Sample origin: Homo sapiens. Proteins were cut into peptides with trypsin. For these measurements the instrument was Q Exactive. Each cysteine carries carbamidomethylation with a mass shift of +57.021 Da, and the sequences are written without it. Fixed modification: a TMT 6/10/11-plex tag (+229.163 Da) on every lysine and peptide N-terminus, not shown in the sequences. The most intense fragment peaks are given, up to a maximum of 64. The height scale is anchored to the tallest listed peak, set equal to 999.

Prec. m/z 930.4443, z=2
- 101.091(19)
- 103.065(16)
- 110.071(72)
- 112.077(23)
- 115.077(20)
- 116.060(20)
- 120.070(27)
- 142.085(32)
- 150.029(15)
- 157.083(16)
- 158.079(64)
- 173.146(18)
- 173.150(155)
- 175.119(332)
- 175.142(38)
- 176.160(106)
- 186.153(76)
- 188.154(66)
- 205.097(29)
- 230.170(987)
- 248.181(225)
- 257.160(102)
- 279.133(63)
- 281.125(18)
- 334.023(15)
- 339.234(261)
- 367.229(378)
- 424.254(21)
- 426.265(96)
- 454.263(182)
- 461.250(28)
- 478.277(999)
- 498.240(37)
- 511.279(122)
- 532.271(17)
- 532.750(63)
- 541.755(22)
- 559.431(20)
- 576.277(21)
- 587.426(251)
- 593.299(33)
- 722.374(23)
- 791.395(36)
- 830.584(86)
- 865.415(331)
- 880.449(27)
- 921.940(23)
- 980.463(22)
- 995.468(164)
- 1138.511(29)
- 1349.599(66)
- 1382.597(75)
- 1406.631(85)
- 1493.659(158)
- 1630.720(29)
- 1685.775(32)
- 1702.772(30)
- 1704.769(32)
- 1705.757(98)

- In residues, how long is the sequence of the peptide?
  Its length is 16 residues.

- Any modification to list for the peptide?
  Negative.

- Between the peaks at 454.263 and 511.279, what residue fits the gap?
  Gap: 57.016 | Match: glycine (G) | Residue mass: 57.021

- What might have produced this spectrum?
  HSGPNSADSANDGFVR [near certain, 99%]

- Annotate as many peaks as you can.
  478.277: y4, 230.170: intact tag, 367.229: b1, 175.119: y1, 865.415: y8, 339.234: a1, 454.263: b2, 995.468: b8, 1493.659: y15, 511.279: b3, 257.160: y2-NH3, 426.265: a2, 1406.631: y14, 1382.597: b12, 110.071: imm. H, 1349.599: y13, 532.750: b9-H2O++, 498.240: b8++, 791.395: b6-H2O, 593.299: y5, 1685.775: b15, 205.097: int. GF, 1138.511: y11, 461.250: y4-NH3, 880.449: b7, 722.374: b5, 921.940: parent-NH3++, 541.755: b9++, 576.277: y5-NH3